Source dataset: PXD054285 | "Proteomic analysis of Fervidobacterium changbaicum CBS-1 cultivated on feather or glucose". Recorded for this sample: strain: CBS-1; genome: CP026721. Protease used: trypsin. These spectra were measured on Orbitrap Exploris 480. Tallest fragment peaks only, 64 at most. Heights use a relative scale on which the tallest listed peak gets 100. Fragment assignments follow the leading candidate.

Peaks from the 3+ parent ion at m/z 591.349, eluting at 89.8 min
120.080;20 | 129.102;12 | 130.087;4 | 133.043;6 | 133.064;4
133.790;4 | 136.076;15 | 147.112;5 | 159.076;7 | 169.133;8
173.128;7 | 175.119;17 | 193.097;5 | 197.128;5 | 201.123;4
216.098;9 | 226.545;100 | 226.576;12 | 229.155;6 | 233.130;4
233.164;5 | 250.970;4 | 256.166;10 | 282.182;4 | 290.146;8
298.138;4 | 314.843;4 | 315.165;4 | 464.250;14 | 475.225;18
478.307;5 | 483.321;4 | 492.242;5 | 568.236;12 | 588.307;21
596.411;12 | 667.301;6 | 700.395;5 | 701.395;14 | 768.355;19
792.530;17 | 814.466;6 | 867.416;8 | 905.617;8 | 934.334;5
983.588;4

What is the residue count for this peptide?
Residue count: 16.

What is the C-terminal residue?
R (arginine).

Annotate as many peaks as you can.
y1 +R: 175.119
y2 +D: 290.146
y4 +YD: 568.236
y5 +V: 667.301
y6 +T: 768.355
y7 +V: 867.416
b5: 483.321
b6 +I: 596.411
b8 +PV: 792.530
b9 +I: 905.617
b3-H2O++: 120.080
b5-H2O++: 233.164
imm(Y): 136.076

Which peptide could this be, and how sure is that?
KAGLLIPVIVTVYDDR (confidence 0.99)

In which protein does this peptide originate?
Large ribosomal subunit protein uL11 (rplK, A0ABX5QQY4), residues 49 to 64.